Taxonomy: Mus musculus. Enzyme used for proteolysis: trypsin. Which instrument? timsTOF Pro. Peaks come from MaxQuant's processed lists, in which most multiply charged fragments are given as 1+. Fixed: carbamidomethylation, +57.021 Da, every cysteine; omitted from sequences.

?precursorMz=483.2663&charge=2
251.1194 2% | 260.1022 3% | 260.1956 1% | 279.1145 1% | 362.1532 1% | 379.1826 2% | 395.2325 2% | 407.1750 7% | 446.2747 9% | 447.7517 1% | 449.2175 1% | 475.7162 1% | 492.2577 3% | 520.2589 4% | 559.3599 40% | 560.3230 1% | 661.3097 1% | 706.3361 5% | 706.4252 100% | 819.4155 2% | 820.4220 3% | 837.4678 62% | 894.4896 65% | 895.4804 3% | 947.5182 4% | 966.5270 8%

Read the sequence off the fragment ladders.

The neutral mass calculated from the precursor m/z 483.2663 and charge 2+ is 964.518 Da.

We read the y series from the C-terminus, starting from water plus a proton (19.018):
y2 260.1956: +241.1778 = a gap consistent with K + L/I
y3 446.2747: +186.0791 = W
y4 559.3599: +113.0852 = L/I
y5 706.4252: +147.0653 = F
y6 837.4678: +131.0426 = M
y7 894.4896: +57.0218 = G
From the last y ion to the whole peptide (MH+): 71.04 = A

b-ion ladder, read starting at the N-terminus, from a single proton (1.007):
b 260.1022: +259.0949 = a gap consistent with C(+57.02) + V, or M + Q
b 407.1750: +147.0728 = F
b 520.2589: +113.0839 = L/I
b 706.3361: +186.0772 = W
b 819.4155: +113.0794 = L/I
MH+ minus water minus the last b ion: 128.10 = K

The spectrum is assigned to AGMFLWIK, calculated mass 964.520 Da. The masses do not tell L from I, so that choice is not read from the ladders.

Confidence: 99%
Peak assignments: y2 = 260.1956; y3 = 446.2747; y4 = 559.3599; y5 = 706.4252; y6 = 837.4678; y7 = 894.4896; y7++ = 447.7517; b3 = 260.1022; b4 = 407.1750; b5 = 520.2589; b6 = 706.3361; b7 = 819.4155; internal-MF-CO = 251.1194; internal-MF = 279.1145; internal-GMFL = 449.2175; internal-FLWI = 560.3230